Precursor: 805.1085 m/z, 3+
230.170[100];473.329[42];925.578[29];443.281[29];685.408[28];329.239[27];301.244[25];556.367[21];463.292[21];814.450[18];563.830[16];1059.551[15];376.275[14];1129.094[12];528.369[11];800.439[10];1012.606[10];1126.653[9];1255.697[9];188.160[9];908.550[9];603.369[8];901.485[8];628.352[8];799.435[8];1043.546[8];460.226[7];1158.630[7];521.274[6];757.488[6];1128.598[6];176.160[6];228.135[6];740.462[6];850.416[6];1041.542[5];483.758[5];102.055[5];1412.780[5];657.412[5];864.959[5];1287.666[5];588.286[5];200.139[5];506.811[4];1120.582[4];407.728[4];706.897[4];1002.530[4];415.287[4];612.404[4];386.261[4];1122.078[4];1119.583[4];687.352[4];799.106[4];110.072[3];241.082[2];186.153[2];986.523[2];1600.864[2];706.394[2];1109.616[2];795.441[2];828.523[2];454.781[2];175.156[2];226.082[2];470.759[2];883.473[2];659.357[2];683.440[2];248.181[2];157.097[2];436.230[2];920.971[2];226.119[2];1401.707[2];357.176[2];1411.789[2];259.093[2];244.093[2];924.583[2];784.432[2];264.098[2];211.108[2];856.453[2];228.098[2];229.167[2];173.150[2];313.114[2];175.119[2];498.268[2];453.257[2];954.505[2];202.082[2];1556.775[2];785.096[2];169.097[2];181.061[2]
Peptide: (+229.16)-VNLEESTGVENSPAGARPK(+229.16)
Confidence: 99%
Could also be: -
Theoretical neutral mass: 2412.3014 Da; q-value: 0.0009; Neutral mass: 2412.304 Da; Order not fixed by the main ion series: G15-R17
Peak annotations: imm(E) = 102.06, internal GV = 157.10, internal PA = 169.10, internal NL-CO = 200.14, internal NS = 202.08, internal EN-H2O = 226.08, internal PAG = 226.12, internal NL = 228.14, intact tag = 230.17, internal EE-H2O = 241.08, internal EN = 244.09, internal EE = 259.09, a(1)+ = 301.24, b(1)+ = 329.24, internal NLE = 357.18, y(1)+ = 376.28, a(2)+ = 415.29, b(2)+ = 443.28, internal PAGAR = 453.26, y(7)-NH3++ = 454.78, y(7)++ = 463.29, y(2)+ = 473.33, y(8)++ = 506.81, a(3)+ = 528.37, b(3)+ = 556.37, y(9)++ = 563.83, y(3)-NH3+ = 612.40, y(10)++ = 628.35, a(4)+ = 657.41, y(4)-NH3+ = 683.44, b(4)+ = 685.41, y(12)++ = 706.39, y(5)-NH3+ = 740.46, y(5)+ = 757.49, precursor-H2O+++ = 799.11, precursor-NH3+++ = 799.44, y(14)++ = 800.44, b(5)+ = 814.45, y(6)+ = 828.52, y(15)-NH3++ = 856.45, y(15)++ = 864.96, b(6)-H2O+ = 883.47, b(6)+ = 901.49, y(7)-NH3+ = 908.55, y(16)-NH3++ = 920.97, y(7)+ = 925.58, b(7)+ = 1002.53, y(8)+ = 1012.61, b(8)-H2O+ = 1041.54, b(8)+ = 1059.55, y(9)+ = 1126.65, b(9)+ = 1158.63, y(10)+ = 1255.70, b(10)+ = 1287.67, b(11)+ = 1401.71, y(12)+ = 1411.79

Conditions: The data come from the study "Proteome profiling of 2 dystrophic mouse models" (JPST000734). Taxon: Mus musculus. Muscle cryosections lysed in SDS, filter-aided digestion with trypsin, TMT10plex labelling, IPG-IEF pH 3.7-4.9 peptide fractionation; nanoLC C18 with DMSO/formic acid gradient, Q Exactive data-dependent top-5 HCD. Sample conditions: strain: C57BL/6 background; material: tibialis anterior muscle; health: mixed: healthy and Duchenne muscular dystrophy models; multiplexed genotypes: wild type, mdx, mdx52 (3 mice each); fraction: IEF fraction 72. The proteins were cleaved with trypsin. Spectra from Q Exactive, fragmentation method HCD.